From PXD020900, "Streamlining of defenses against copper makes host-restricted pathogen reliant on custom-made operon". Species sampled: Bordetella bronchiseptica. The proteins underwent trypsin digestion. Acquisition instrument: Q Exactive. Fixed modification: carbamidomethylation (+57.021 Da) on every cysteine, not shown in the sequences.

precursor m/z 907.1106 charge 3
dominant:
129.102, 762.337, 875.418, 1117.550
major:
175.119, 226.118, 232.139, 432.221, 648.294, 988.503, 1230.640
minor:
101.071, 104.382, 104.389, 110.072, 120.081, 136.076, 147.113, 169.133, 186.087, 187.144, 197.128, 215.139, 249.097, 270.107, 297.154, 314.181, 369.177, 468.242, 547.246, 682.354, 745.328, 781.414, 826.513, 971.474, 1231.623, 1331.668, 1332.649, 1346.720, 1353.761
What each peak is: 101.071: immonium Q, 175.119: y1, 186.087: b2, 187.144: TI-CO internal, 197.128: TI-H2O internal, 215.139: TI internal, 226.118: b5-NH3 2+, 232.139: y2, 270.107: PGD internal, 297.154: b3-NH3, 314.181: b3, 369.177: PGDV internal, 432.221: y4, 468.242: PGDVV internal, 547.246: y5, 648.294: y6, 682.354: b7, 762.337: y7, 781.414: b8, 875.418: y8, 971.474: y9-NH3, 988.503: y9, 1117.550: y10, 1230.640: y11, 1331.668: y12
Plausible peptides:
  ANKPGDVVTSM[+15.9949]SGQTIEILNTDAEGR: near certain
PTMs: oxidation on M11; Monoisotopic mass: 2718.3130 Da; Error: -1.1 ppm; Intensity explained: 71%; Bond coverage: 15 of 25; Neutral mass: 2718.310 Da